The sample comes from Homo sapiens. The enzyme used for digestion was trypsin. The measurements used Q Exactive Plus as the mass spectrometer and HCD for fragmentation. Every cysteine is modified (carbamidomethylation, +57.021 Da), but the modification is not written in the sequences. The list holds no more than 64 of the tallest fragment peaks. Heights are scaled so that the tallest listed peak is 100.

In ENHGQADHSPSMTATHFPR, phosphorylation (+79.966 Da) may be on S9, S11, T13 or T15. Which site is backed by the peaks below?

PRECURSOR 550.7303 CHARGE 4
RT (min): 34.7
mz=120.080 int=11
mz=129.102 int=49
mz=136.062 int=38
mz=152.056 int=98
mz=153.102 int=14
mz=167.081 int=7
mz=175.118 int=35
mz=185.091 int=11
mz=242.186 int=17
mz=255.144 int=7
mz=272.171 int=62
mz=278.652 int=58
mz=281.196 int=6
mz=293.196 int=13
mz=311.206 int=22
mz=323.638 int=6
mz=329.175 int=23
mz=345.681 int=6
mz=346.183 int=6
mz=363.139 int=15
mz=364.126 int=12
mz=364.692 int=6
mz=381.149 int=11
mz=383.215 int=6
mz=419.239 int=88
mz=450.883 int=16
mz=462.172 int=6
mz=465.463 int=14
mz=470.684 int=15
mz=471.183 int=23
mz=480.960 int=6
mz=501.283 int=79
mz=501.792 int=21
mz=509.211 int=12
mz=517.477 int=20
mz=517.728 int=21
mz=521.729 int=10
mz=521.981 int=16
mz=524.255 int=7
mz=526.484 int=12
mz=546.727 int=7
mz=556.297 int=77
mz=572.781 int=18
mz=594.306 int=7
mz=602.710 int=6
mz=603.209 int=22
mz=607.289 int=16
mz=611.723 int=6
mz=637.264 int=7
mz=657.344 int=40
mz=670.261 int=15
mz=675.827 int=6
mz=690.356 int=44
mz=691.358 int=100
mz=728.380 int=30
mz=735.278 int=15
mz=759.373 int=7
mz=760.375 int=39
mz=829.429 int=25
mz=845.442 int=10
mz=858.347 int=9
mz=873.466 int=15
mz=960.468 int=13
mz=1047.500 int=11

Modification at S9 explains y9++ at 524.255, y10++ at 572.781 and y9+ at 1047.500; modification at S11 does not. The site that agrees with y10++ at 572.781, y7+ at 829.429 and y8+ at 960.468 is S9 and not T13. A fit to y5+ at 657.344, y6+ at 728.380 and y7+ at 829.429 is obtained with S9 and not with T15. The site turns out to be S9: ENHGQADHS(ph)PSMTATHFPR.

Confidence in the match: near certain, 99%
Ion assignments: 419.239 (y3+), 556.297 (y4+), 272.171 (y2+), 278.652 (y4++), 657.344 (y5+), 175.118 (y1+), 728.380 (y6+), 829.429 (y7+), 329.175 (y5++), 572.781 (y10++), 607.289 (y11-H3PO4++), 363.139 (b3-H2O+), 960.468 (y8+), 364.126 (b3-NH3+), 185.091 (internal PS), 1047.500 (y9+), 120.080 (Imm-F), 381.149 (b3+), 167.081 (internal PS-H2O), 255.144 (y2-NH3+), 637.264 (b6+), 524.255 (y9++), 611.723 (b11-H2O++), 364.692 (y6++), 675.827 (y12-H3PO4++)